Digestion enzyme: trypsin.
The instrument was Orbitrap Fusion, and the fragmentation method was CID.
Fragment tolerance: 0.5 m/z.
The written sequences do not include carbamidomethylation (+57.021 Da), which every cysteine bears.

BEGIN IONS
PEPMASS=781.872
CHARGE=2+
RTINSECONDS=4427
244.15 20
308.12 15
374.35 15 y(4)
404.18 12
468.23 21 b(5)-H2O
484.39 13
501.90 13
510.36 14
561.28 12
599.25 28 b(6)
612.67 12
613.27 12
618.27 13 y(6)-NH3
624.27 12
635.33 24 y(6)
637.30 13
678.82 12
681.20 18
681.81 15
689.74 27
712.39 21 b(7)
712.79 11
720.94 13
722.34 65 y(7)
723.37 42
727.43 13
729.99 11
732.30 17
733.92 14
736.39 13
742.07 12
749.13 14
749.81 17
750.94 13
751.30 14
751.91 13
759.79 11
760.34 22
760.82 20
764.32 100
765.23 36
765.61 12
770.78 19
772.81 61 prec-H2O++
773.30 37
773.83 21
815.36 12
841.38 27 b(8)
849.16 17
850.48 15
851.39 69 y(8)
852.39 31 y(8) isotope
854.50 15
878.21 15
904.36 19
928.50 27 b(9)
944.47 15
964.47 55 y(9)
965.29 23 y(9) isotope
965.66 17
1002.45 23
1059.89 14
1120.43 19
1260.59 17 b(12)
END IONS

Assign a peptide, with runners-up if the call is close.
ALDDALLESNM[Oxidation]AGAR
Estimated probability: 0.99

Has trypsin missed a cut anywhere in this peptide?
No site was missed.

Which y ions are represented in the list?
y4, y6, y7, y8 and y9.

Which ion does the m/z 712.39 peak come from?
The peak at m/z 712.39 is the ion b(7), which here means the first 7 residues (ALDDALL), charge 1+.

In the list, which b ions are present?
b6, b7, b8, b9 and b12.